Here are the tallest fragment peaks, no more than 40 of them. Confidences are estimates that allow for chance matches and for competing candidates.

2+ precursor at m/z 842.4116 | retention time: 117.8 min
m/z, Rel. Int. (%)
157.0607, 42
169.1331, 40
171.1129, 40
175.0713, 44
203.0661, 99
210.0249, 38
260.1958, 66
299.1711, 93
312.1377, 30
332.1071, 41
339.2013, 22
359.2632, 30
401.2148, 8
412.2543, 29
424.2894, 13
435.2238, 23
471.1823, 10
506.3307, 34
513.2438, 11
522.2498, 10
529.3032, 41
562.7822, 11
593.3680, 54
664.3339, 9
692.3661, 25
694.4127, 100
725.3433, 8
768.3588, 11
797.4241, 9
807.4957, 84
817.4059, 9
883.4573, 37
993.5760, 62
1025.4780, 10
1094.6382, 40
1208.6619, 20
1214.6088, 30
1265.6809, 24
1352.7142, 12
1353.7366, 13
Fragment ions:
ion	m/z
y_2 +LK	260.1958
y_3 +V	359.2632
y_4 +F	506.3307
y_5 +S	593.3680
y_6 +T	694.4127
y_7 +L	807.4957
y_8 +W	993.5760
y_10 +NT	1208.6619
y_11 +G	1265.6809
y_12 +S	1352.7142
b_2 +SD	203.0661
b_3 +E	332.1071
a_2	175.0713
int TWL	401.2148
int TSFV	435.2238
Shortlist:
1. SDESGNTWLTSFVLK (confidence 0.99)
Explained intensity: 53%; Backbone bonds with an ion: 11 of 14; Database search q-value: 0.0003; Precursor neutral mass: 1682.809 Da

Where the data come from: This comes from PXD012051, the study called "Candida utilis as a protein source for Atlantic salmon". The sample under study is from Salmo salar. Experimental condition: material: blood plasma. The peptides result from digestion with trypsin. Acquisition instrument: Q Exactive.